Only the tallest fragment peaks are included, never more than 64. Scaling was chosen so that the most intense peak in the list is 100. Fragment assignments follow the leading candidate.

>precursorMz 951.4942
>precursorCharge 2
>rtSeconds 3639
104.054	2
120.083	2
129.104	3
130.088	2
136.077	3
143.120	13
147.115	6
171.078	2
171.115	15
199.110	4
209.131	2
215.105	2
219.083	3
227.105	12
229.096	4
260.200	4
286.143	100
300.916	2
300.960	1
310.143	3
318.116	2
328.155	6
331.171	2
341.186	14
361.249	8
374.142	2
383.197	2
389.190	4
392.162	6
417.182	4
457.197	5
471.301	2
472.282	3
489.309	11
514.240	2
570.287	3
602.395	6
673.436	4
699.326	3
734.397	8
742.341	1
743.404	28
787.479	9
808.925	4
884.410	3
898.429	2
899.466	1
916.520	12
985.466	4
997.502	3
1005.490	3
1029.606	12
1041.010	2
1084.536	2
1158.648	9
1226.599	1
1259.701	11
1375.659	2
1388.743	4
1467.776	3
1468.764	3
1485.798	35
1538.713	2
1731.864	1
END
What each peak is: {"M immonium": 104.05, "y1-H2O": 129.10, "y1-NH3": 130.09, "a2": 143.12, "y1": 147.12, "b2": 171.12, "internal PE-CO": 199.11, "internal VD": 215.11, "internal PE": 227.11, "y2": 260.20, "b3": 286.14, "internal PET-H2O": 310.14, "internal PET": 328.16, "y3": 361.25, "a4": 389.19, "b4": 417.18, "internal PETE": 457.20, "y4-H2O": 471.30, "y4-NH3": 472.28, "y4": 489.31, "b5": 514.24, "internal PETEL": 570.29, "y5": 602.40, "y6": 673.44, "internal PETELE": 699.33, "y13-H2O²⁺": 734.40, "y13²⁺": 743.40, "y7": 787.48, "y14²⁺": 808.93, "y8": 916.52, "y9": 1029.61, "y10": 1158.65, "y11": 1259.70, "y12": 1388.74, "y13-H2O": 1467.78, "y13-NH3": 1468.76, "y13": 1485.80, "y15": 1731.86}
Best hit: AVDMPETELENAIQTLK
Confidence in the match: 99%
Calculated monoisotopic mass: 1900.9452 Da; Matched intensity: 83%; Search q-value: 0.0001; Species: Carnobacterium maltaromaticum; Residues the ladder does not order: A1-V2

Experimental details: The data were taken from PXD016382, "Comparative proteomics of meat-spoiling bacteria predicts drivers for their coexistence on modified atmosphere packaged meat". Conditions of this sample: material: bacterial cells; medium: meat simulation medium; time: exponential growth phase. Enzyme: trypsin. Run on Q Exactive HF-X, fragmented with HCD.